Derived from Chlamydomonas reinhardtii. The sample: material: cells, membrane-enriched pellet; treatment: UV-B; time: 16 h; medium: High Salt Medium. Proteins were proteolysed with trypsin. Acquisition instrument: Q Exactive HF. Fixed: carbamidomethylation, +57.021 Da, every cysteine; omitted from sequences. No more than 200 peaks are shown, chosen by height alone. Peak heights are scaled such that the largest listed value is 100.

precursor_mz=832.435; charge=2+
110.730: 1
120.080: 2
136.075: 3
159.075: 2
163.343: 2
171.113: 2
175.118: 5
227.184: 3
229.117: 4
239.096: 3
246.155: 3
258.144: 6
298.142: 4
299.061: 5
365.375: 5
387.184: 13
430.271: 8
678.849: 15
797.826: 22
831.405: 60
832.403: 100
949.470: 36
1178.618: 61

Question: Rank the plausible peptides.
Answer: SAVEVTQQYLDAIAR - 99%

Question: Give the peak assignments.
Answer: 175.118: y1+, 246.155: y2+, 430.271: y4+, 1178.618: y10+, 159.075: b2+, 258.144: b3+, 387.184: b4+, 171.113: int. AV, 229.117: int. VE, 136.075: imm. Y

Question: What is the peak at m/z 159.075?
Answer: The annotation at m/z 159.075 is b2+, which stands for the first 2 residues (SA), charge 1+.

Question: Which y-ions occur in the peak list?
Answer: y1, y2, y4 and y10.

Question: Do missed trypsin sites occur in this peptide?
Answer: Count: 0.